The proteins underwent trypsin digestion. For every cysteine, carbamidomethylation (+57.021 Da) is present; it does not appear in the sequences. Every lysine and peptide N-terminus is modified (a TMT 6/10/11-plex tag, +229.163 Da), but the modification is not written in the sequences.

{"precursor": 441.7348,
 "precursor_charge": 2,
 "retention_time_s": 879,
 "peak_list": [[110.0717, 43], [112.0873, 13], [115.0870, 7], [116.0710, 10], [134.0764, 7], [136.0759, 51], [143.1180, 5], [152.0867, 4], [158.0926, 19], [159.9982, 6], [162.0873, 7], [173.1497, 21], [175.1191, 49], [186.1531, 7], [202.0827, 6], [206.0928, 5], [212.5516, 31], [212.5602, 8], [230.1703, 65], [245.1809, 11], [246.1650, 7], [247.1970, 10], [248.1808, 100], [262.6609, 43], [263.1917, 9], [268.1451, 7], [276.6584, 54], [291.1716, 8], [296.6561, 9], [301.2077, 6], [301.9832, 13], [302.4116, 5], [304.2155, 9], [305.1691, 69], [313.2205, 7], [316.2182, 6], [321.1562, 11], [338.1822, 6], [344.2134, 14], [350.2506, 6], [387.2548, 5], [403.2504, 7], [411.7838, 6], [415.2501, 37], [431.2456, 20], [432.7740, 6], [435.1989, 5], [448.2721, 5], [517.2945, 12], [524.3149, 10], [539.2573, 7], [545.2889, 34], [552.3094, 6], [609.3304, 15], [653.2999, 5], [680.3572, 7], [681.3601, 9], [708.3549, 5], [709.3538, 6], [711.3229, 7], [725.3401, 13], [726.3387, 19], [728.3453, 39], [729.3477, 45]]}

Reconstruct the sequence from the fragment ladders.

Precursor m/z 441.7348 at 2+ works out to 881.455 Da neutral mass.

y ladder, starting at 19.018 for water plus a proton, read from the C-terminus:
y1 175.1191: +156.1013 = R
y2 338.1822: +163.0631 = Y
y 539.2573: +201.0751 = a gap that fits N + S (order open)
From the final y ion to the full peptide (MH+): 343.21 = a gap consistent with N, or G + G, after taking off the terminal +229.16

Take a proton (1.007) as the start and read the b series from the N-terminus:
b 344.2134: +343.2061 = a gap consistent with N, or G + G, after taking off the terminal +229.16
b 431.2456: +87.0322 = S
b 545.2889: +114.0433 = a gap consistent with N, or G + G
b 708.3549: +163.0660 = Y
Interval from the last b ion to the full peptide (MH+ less H2O): 156.10 = R

What the steps support is <gap 343.2061>S<gap 114.0433>YR; they leave the rest open.

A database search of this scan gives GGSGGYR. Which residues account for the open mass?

The gap of 343.2061 is (tmt)-GG, calculated 343.206.
The gap of 114.0433 is GG, calculated 114.043.
The peptide's calculated mass is 881.456 Da.

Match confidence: confident, 98%
Fragment matches:
112.0873: R-NH3 immonium
136.0759: Y immonium
158.0926: y1-NH3
175.1191: y1
202.0827: int(GSG)
230.1703: cleaved tag
316.2182: a2
321.1562: y2-NH3
338.1822: y2
344.2134: b2
403.2504: a3
431.2456: b3
435.1989: y4-NH3
517.2945: a5
539.2573: y5
545.2889: b5
680.3572: a6
708.3549: b6